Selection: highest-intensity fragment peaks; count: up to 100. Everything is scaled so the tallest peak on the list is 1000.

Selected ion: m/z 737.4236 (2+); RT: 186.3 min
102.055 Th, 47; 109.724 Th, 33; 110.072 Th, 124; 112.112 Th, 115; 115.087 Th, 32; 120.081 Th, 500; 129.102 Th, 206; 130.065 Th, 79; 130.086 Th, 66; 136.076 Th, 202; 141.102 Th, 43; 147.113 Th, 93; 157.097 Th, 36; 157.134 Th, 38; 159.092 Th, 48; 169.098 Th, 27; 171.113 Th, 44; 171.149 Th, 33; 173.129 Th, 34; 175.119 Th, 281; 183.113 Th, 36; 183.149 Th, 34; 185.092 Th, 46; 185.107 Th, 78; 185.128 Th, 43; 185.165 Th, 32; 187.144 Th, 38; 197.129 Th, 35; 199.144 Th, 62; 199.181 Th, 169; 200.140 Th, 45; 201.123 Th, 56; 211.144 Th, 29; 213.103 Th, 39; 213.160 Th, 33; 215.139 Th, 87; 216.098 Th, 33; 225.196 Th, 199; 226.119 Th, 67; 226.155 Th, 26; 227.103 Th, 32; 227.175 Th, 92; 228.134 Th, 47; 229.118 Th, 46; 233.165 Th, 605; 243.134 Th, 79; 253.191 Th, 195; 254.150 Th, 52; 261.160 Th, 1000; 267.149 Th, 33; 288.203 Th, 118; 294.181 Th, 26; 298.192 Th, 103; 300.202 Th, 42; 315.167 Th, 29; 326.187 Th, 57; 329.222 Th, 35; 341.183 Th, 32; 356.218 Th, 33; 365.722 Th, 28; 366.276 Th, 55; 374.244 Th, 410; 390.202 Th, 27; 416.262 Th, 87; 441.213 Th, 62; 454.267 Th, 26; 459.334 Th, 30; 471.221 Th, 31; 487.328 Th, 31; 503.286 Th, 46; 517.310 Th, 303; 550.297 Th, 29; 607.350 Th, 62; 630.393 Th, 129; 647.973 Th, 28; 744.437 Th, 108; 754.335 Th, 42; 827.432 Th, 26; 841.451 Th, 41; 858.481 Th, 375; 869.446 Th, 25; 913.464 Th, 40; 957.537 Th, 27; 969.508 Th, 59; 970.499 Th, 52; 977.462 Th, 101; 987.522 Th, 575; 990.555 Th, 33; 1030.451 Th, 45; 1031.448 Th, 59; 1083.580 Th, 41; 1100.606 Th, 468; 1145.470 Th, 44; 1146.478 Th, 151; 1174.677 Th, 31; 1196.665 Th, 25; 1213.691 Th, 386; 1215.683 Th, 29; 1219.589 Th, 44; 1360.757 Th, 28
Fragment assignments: 102.055 = immonium E; 120.081 = immonium F; 175.119 = y1; 187.144 = IT-CO internal; 197.129 = IT-H2O internal; 199.181 = LL-CO internal; 200.140 = NI-CO internal; 215.139 = IT internal; 227.175 = LL internal; 228.134 = NI internal; 233.165 = a2; 243.134 = LE internal; 261.160 = b2; 288.203 = y2; 356.218 = LLE internal; 374.244 = b3; 416.262 = y3; 459.334 = a4; 471.221 = LENN internal; 487.328 = b4; 503.286 = FLLE internal; 517.310 = y4; 607.350 = y10++; 630.393 = y5; 744.437 = y6; 827.432 = b7-NH3; 841.451 = y7-NH3; 858.481 = y7; 957.537 = b8; 969.508 = y8-H2O; 970.499 = y8-NH3; 987.522 = y8; 1083.580 = y9-NH3; 1100.606 = y9; 1196.665 = y10-NH3; 1213.691 = y10; 1360.757 = y11
What it could be:
#1 IFLLENNITQLR | 99%
Elemental formula: C67H112N18O19 | Error: -1.7 ppm | Share of listed intensity explained: 64% | Residues the ladder does not order: none

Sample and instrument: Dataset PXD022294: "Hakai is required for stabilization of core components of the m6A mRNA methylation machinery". Species sampled: Drosophila melanogaster. The study asks how the E3 ubiquitin ligase Hakai contributes to the m6A mRNA methyltransferase complex in Drosophila S2R+ cells. Proteome analyses compared Hakai-depleted cells with lacZ dsRNA control cells using SILAC forward and reverse label swaps, and label-free proteomes were acquired for control knockdowns. Sample conditions: strain: S2R+; material: cells; genotype: control knockdown (lacZ dsRNA). Cleaved with trypsin. How were the spectra acquired? On Q Exactive Plus, using HCD.